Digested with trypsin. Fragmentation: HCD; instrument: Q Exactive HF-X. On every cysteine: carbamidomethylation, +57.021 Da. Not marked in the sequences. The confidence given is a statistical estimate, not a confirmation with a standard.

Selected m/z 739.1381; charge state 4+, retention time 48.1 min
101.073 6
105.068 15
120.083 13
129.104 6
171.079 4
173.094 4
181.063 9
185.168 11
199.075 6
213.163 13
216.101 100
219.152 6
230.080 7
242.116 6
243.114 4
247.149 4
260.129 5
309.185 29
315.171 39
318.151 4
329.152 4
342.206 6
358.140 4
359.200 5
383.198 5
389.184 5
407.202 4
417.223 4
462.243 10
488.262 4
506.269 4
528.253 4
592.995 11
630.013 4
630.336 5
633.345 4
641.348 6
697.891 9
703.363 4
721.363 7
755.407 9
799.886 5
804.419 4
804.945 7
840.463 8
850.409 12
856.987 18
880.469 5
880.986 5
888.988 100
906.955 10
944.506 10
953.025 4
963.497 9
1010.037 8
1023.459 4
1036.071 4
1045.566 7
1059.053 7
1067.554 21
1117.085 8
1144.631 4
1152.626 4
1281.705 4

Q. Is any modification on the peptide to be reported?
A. Yes, the peptide carries oxidation on M25.

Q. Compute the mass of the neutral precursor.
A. (m/z − 1.00728) × 4 = 2952.523 Da.

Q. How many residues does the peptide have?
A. Peptide length = 27 residues.

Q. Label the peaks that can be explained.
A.
- 101.07: imm(Q)
- 120.08: imm(F)
- 129.10: y1-H2O
- 173.09: int TA
- 185.17: int VL-CO
- 199.08: b2-NH3
- 213.16: int VL
- 216.10: b2
- 219.15: int VF-CO
- 230.08: int DN
- 242.12: int STA-H2O
- 243.11: int NQ
- 247.15: int VF
- 260.13: int STA
- 315.17: b3
- 329.15: int VDN
- 358.14: int DNQ
- 359.20: int STAV
- 383.20: int PAVD
- 462.24: b4
- 593.00: y16^3
- 633.35: int PAVDIH
- 641.35: y11^2
- 697.89: y12^2
- 721.36: b7
- 755.41: y13^2
- 804.42: y7
- 804.95: y14^2
- 840.46: y15^2
- 856.99: y16-CH4SO^2
- 880.47: y16-NH3^2
- 888.99: y16^2
- 944.51: y17-NH3^2
- 953.03: y17^2
- 1010.04: y18^2
- 1045.57: y9
- 1059.05: y19-NH3^2
- 1067.55: y19^2
- 1117.09: y20^2
- 1144.63: y10
- 1281.71: y11

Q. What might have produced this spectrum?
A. SQVFSTAVDNQPAVDIHVLQGERPM(ox)AK
P(correct): 99%

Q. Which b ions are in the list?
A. b2, b3, b4 and b7.

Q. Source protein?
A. Chaperone protein DnaK (dnaK, A0A1D2KP24, Brochothrix thermosphacta), residues 393 to 419.

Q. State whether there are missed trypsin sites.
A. None.